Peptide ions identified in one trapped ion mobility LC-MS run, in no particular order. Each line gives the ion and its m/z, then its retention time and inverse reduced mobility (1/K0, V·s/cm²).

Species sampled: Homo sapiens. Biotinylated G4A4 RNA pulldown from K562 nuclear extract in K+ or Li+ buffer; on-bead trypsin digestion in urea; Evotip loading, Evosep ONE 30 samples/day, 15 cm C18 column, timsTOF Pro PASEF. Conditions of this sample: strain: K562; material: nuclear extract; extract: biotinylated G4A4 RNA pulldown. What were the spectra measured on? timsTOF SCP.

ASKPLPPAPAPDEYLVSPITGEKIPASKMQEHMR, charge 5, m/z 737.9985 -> 1/K0 0.978, RT 24.9 min
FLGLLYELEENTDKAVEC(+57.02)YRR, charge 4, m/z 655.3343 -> 1/K0 0.888, RT 42.2 min
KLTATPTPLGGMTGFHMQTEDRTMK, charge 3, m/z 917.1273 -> 1/K0 1.081, RT 23.7 min
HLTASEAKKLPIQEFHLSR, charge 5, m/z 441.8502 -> 1/K0 0.768, RT 20.5 min
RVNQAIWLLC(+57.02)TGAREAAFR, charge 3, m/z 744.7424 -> 1/K0 0.995, RT 32.5 min
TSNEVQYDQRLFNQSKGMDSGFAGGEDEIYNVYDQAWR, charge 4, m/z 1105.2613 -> 1/K0 0.974, RT 36.7 min
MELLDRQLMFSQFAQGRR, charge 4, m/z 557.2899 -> 1/K0 0.819, RT 32.0 min
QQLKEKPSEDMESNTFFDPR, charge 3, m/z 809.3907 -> 1/K0 0.965, RT 21.8 min
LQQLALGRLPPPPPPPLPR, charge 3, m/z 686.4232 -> 1/K0 0.992, RT 29.8 min
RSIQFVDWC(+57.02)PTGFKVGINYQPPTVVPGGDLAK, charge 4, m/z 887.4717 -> 1/K0 1.036, RT 36.5 min
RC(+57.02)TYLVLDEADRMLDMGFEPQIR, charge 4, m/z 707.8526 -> 1/K0 0.924, RT 40.8 min
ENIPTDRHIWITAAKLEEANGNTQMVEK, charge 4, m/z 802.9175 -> 1/K0 1.033, RT 27.8 min
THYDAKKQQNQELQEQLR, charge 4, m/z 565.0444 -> 1/K0 0.814, RT 12.1 min
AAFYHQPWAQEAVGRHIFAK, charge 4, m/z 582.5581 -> 1/K0 0.840, RT 24.8 min
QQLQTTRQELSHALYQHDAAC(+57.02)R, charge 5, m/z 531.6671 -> 1/K0 0.849, RT 19.8 min
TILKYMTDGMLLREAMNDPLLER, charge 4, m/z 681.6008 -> 1/K0 0.917, RT 41.5 min
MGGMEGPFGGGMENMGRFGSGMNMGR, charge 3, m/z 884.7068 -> 1/K0 0.961, RT 33.4 min
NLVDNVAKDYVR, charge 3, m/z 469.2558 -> 1/K0 0.793, RT 25.3 min
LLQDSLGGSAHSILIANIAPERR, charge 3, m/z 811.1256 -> 1/K0 1.078, RT 29.7 min
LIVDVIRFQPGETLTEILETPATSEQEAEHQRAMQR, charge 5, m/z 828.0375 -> 1/K0 1.041, RT 41.5 min
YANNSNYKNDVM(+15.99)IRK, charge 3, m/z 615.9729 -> 1/K0 0.877, RT 12.2 min
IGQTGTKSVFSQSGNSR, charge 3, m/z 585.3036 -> 1/K0 0.882, RT 13.8 min
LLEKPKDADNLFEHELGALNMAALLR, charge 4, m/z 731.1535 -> 1/K0 0.991, RT 41.4 min
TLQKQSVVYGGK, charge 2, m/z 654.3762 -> 1/K0 0.950, RT 11.4 min
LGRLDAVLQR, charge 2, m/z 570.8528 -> 1/K0 0.924, RT 20.8 min
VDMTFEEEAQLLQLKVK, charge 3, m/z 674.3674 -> 1/K0 0.921, RT 35.8 min
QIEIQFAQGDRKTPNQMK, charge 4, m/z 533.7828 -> 1/K0 0.829, RT 18.7 min
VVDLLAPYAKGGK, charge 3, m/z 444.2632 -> 1/K0 0.777, RT 24.2 min
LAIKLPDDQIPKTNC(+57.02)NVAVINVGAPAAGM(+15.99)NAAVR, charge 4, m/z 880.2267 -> 1/K0 1.115, RT 29.5 min
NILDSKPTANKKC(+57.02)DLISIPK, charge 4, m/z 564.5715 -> 1/K0 0.877, RT 20.7 min
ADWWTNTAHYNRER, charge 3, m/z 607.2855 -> 1/K0 0.863, RT 20.5 min
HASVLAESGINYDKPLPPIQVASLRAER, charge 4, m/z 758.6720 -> 1/K0 1.009, RT 27.6 min
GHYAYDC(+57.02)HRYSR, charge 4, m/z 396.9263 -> 1/K0 0.696, RT 9.3 min
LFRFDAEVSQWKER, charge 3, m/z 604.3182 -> 1/K0 0.894, RT 27.9 min
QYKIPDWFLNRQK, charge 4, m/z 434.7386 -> 1/K0 0.729, RT 29.0 min
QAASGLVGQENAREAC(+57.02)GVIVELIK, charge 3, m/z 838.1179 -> 1/K0 1.042, RT 35.8 min
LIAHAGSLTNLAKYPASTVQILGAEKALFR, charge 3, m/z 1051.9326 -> 1/K0 1.257, RT 35.8 min
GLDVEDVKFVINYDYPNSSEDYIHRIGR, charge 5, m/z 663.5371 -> 1/K0 0.912, RT 34.4 min
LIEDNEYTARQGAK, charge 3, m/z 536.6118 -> 1/K0 0.825, RT 13.6 min
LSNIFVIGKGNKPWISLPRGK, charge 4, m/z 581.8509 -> 1/K0 0.856, RT 29.8 min
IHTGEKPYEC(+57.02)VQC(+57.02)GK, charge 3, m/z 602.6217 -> 1/K0 0.838, RT 11.2 min
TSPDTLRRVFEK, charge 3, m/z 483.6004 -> 1/K0 0.749, RT 19.2 min
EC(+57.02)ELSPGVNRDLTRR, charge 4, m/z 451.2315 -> 1/K0 0.768, RT 15.2 min
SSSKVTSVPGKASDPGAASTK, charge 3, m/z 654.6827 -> 1/K0 0.872, RT 8.6 min
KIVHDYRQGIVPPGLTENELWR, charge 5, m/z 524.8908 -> 1/K0 0.869, RT 28.0 min
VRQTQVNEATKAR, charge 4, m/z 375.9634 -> 1/K0 0.716, RT 6.6 min
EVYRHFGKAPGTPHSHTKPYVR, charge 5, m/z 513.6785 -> 1/K0 0.840, RT 9.9 min
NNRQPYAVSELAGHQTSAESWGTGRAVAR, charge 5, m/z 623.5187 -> 1/K0 0.918, RT 20.6 min
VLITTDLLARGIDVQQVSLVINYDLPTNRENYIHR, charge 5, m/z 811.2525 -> 1/K0 1.005, RT 41.9 min
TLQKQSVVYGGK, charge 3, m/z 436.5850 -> 1/K0 0.746, RT 11.5 min
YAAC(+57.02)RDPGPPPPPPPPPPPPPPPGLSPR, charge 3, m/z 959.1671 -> 1/K0 1.170, RT 23.2 min
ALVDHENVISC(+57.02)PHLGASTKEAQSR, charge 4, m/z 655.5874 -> 1/K0 0.925, RT 17.3 min
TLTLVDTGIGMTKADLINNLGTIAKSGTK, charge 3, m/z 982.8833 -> 1/K0 1.201, RT 39.6 min
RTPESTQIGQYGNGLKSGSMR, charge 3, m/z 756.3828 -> 1/K0 0.990, RT 16.9 min
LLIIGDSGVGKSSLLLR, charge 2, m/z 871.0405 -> 1/K0 1.143, RT 32.3 min
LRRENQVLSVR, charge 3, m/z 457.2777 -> 1/K0 0.812, RT 11.9 min
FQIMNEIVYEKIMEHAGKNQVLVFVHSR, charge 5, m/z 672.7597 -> 1/K0 0.897, RT 35.9 min
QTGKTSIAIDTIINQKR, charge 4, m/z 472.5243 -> 1/K0 0.827, RT 21.5 min
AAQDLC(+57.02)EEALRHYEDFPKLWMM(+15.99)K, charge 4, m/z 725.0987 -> 1/K0 0.945, RT 35.9 min
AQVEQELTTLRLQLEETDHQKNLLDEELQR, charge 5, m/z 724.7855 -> 1/K0 0.927, RT 36.5 min
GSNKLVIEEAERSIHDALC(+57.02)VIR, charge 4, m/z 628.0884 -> 1/K0 0.854, RT 38.9 min
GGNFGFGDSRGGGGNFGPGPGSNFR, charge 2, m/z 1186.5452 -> 1/K0 1.216, RT 25.9 min
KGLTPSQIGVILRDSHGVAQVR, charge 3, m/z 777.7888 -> 1/K0 1.035, RT 26.5 min
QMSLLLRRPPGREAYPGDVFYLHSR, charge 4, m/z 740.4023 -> 1/K0 0.982, RT 27.2 min
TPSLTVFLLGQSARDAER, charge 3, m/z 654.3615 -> 1/K0 0.947, RT 34.8 min